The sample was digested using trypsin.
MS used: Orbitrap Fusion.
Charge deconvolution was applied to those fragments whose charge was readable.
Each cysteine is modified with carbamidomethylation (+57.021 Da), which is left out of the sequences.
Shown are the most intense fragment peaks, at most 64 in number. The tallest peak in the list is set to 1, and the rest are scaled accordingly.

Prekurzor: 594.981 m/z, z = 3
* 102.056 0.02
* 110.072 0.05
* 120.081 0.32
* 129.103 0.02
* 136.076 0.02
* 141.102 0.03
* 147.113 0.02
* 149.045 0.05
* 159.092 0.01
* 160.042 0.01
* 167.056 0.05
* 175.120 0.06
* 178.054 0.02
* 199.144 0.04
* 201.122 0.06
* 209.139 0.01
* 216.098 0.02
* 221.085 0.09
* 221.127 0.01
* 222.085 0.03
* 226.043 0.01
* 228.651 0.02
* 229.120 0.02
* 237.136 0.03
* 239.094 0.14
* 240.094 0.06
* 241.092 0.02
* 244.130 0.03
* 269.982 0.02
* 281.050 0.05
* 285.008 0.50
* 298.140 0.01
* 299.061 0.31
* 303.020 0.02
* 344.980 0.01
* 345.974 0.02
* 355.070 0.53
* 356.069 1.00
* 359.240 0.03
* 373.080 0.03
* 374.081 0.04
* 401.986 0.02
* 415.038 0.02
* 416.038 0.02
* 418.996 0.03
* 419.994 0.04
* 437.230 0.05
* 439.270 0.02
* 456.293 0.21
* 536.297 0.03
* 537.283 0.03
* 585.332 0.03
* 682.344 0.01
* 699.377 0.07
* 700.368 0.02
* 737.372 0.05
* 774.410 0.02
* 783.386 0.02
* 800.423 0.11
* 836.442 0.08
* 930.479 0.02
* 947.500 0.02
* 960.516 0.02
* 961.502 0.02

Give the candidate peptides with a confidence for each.
IWHVSNVFTNEPALR, confident, 99%

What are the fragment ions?
102.056,imm E
110.072,imm H
120.081,imm F
159.092,imm W
175.120,y1
228.651,y4^2
298.140,int(EPA)
359.240,y3
437.230,b3
439.270,y4-NH3
456.293,y4
536.297,b4
585.332,y5
699.377,y6
737.372,b6
800.423,y7
836.442,b7
947.500,y8